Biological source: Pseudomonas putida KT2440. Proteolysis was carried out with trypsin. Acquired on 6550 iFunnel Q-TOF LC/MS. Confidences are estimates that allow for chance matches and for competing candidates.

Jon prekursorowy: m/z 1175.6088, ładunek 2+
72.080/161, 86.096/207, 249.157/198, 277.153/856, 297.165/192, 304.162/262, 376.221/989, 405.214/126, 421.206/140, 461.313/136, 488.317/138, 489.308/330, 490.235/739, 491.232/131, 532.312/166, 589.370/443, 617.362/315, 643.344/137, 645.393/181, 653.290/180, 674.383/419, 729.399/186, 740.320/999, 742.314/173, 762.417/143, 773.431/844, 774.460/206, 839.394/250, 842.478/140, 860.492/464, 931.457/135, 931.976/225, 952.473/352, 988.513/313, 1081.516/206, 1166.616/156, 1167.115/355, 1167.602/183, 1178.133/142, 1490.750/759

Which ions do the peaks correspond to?
- y2+, 304.162
- y5+, 653.290
- y6+, 740.320
- y7+, 839.394
- y8+, 952.473
- y9+, 1081.516
- y13+, 1490.750
- y17++, 931.457
- b2+, 277.153
- b3+, 376.221
- b4+, 489.308
- b5+, 617.362
- b6+, 674.383
- b8+, 860.492
- b8-H2O+, 842.478
- a2+, 249.157
- a4+, 461.313
- a5+, 589.370
- p-H2O++, 1166.616
- p-NH3++, 1167.115
- imm(V), 72.080
- imm(L/I), 86.096

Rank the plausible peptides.
YLVLQGVSPAQLELVSYGEER
ID confidence: 0.99
Other contenders: n/a

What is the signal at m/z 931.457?
What appears at m/z 931.457 is y17++, namely the last 17 residues (QGVSPAQLELVSYGEER), charge 2+.

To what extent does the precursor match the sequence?
Calculated m/z: 1175.6181; error: -7.9 ppm.

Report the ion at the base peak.
m/z 740.320 = y6+; the last 6 residues (SYGEER), charge 1+.

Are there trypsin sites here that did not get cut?
Zero missed sites.